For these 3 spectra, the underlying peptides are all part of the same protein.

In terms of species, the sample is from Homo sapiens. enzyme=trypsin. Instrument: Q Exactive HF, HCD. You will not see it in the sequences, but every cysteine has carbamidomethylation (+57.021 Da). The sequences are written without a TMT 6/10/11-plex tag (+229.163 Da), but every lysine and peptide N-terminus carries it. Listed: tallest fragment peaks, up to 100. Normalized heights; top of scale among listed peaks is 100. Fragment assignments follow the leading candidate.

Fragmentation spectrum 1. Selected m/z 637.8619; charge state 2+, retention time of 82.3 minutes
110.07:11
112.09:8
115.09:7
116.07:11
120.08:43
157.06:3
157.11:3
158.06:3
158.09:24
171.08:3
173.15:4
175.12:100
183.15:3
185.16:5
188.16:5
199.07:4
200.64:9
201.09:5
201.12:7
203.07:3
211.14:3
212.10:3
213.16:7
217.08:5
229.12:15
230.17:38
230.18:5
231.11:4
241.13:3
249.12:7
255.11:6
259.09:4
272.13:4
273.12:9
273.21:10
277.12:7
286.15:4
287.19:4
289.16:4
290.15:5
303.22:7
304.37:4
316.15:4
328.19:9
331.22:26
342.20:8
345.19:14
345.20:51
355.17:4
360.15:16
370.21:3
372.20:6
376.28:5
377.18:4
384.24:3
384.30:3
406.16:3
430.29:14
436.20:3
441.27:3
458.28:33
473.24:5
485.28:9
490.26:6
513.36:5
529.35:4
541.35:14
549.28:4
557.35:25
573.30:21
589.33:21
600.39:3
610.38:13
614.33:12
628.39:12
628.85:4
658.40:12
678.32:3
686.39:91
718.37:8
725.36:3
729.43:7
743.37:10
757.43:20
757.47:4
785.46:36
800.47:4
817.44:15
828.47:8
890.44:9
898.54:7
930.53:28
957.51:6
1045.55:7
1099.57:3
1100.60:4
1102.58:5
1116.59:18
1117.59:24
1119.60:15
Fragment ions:
| m/z | ion |
|---|---|
| 175.12 | y1 +R |
| 290.15 | y2 +D |
| 377.18 | y3 +S |
| 490.26 | y4 +L |
| 589.33 | y5 +V |
| 718.37 | y6 +E |
| 817.44 | y7 +V |
| 930.53 | y8 +I |
| 345.20 | b1 +D |
| 458.28 | b2 +I |
| 557.35 | b3 +V |
| 686.39 | b4 +E |
| 785.46 | b5 +V |
| 898.54 | b6 +L |
| 1100.60 | b8 +SD |
| 157.11 | y1-H2O |
| 158.09 | y1-NH3 |
| 272.13 | y2-H2O |
| 273.12 | y2-NH3 |
| 360.15 | y3-NH3 |
| 473.24 | y4-NH3 |
| 430.29 | a2 |
| 529.35 | a3 |
| 658.40 | a4 |
| 757.47 | a5 |
| 628.85 | p-H2O²⁺ |
| 185.16 | int IV-CO |
| 201.12 | int LS |
| 203.07 | int SD |
| 213.16 | int IV |
| 229.12 | int VE |
| 316.15 | int LSD |
| 328.19 | int VEV |
| 342.20 | int IVE |
| 441.27 | int IVEV |
| 112.09 | immonium R-NH3 |
| 230.17 | cleaved tag |
Interpretation: DIVEVLSDR, 99%
Probable co-eluting peptide: TPLSEAEFEEIM[Oxidation]NR (3+, m/z 637.65): y2 289.16, y3 436.20, b3 541.35, y4 549.28, b4 628.39, y5 678.32, b5 757.43, b6 828.47, b7 957.51

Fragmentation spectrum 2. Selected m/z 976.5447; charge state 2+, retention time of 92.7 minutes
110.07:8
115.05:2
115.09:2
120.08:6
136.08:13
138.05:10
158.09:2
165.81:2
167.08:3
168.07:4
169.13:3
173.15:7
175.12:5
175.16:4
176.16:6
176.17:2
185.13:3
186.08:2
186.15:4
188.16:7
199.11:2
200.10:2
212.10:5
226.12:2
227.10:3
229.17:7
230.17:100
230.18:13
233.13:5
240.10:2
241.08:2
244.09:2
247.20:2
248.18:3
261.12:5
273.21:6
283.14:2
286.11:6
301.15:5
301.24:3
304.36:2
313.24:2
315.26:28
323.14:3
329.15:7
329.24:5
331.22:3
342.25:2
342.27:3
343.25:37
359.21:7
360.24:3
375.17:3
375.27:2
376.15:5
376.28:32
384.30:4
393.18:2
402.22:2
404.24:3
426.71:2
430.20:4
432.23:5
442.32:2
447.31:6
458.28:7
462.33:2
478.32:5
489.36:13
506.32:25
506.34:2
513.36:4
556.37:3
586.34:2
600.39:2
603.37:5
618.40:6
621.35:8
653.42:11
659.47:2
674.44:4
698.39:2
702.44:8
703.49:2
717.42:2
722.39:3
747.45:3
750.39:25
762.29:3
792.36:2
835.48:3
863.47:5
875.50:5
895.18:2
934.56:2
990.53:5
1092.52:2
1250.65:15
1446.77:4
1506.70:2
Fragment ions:
| m/z | ion |
|---|---|
| 376.28 | y1 +K |
| 489.36 | y2 +L |
| 618.40 | y3 +E |
| 747.45 | y4 +E |
| 875.50 | y5 +Q |
| 990.53 | y6 +D |
| 1250.65 | y8 +PY |
| 1446.77 | y10 +PV |
| 343.25 | b1 +I |
| 506.32 | b2 +Y |
| 603.37 | b3 +P |
| 702.44 | b4 +V |
| 600.39 | y3-H2O |
| 315.26 | a1 |
| 478.32 | a2 |
| 674.44 | a4 |
| 376.15 | int PYD |
| 762.29 | int PYDQEE |
| 136.08 | immonium Y |
| 230.17 | cleaved tag |
Interpretation: IYPVPYDQEELK, 99%

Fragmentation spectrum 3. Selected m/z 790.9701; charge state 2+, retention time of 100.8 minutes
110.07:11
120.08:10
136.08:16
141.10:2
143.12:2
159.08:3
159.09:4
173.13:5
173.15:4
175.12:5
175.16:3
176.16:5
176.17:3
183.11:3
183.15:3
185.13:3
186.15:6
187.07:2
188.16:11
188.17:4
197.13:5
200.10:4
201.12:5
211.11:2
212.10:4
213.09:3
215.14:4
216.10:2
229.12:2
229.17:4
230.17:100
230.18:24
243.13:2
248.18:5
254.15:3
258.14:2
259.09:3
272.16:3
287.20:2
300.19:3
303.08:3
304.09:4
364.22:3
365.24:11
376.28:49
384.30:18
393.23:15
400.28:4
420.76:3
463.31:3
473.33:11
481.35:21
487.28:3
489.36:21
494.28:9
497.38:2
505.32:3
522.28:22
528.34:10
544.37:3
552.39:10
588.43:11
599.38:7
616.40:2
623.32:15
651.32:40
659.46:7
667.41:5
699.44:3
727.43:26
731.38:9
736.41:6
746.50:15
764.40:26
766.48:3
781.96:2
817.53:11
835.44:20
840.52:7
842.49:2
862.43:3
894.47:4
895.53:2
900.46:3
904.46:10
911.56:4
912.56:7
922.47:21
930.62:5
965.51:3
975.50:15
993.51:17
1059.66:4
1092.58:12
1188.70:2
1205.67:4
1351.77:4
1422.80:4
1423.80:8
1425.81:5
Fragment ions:
| m/z | ion |
|---|---|
| 376.28 | y1 +K |
| 489.36 | y2 +L |
| 588.43 | y3 +V |
| 659.46 | y4 +A |
| 746.50 | y5 +S |
| 817.53 | y6 +A |
| 930.62 | y7 +L |
| 1059.66 | y8 +E |
| 1188.70 | y9 +E |
| 393.23 | b1 +Y |
| 522.28 | b2 +E |
| 651.32 | b3 +E |
| 764.40 | b4 +L |
| 835.44 | b5 +A |
| 922.47 | b6 +S |
| 993.51 | b7 +A |
| 1092.58 | b8 +V |
| 1205.67 | b9 +L |
| 904.46 | b6-H2O |
| 975.50 | b7-H2O |
| 365.24 | a1 |
| 494.28 | a2 |
| 623.32 | a3 |
| 736.41 | a4 |
| 894.47 | a6 |
| 965.51 | a7 |
| 781.96 | p-H2O²⁺ |
| 159.08 | int AS |
| 185.13 | int LA |
| 215.14 | int EL-CO |
| 243.13 | int EL |
| 254.15 | int LAS-H2O |
| 258.14 | int SAV |
| 259.09 | int EE |
| 272.16 | int LAS |
| 136.08 | immonium Y |
| 230.17 | cleaved tag |
Interpretation: YEELASAVLK, 99%

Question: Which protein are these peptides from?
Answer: UDP-glucuronosyltransferase 1A6 (UGT1A6, P19224).

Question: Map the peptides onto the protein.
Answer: DIVEVLSDR (44-52), IYPVPYDQEELK (77-88), YEELASAVLK (229-238).

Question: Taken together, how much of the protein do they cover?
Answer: A total of 31 of 532 residues (6%).